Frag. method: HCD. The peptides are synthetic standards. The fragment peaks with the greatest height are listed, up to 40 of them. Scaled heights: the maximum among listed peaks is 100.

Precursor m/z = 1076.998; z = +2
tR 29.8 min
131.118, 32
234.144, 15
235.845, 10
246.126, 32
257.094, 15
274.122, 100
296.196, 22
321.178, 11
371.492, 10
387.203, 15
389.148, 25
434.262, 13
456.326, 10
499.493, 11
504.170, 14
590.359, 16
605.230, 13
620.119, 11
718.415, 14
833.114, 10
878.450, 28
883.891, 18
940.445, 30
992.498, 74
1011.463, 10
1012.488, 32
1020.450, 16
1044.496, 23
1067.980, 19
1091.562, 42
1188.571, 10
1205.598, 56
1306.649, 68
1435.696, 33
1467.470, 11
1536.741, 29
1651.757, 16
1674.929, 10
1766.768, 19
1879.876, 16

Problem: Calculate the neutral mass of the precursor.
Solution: Computed: 2151.981 Da. Method: (m/z − 1.00728) × 2.

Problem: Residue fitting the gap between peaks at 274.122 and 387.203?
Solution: Delta = 113.081; match: leucine or isoleucine (L/I) (residue mass 113.084).

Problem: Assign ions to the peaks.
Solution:
y2 +SK	234.14
y3 +S	321.18
y4 +L	434.26
y5 +R	590.36
y6 +Q	718.42
y7 +C[+57.0215]	878.45
y8 +N	992.50
y9 +V	1091.56
y10 +N	1205.60
y11 +T	1306.65
y12 +E	1435.70
y13 +T	1536.74
y14 +D	1651.76
y15 +D	1766.77
y15^2	883.89
y16 +L	1879.88
y16^2	940.45
y17^2 +C[+57.0215]	1020.45
b2 +LC[+57.0215]	274.12
b3 +L	387.20
y10-NH3	1188.57
y17-H2O^2	1011.46
a2	246.13
prec-H2O^2	1067.98
int. C[+57.0215]LD	389.15
int. C[+57.0215]LDD	504.17

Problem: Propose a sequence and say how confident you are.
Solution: LC[+57.0215]LDDTETNVNC[+57.0215]QRLSSK
Match confidence: almost certain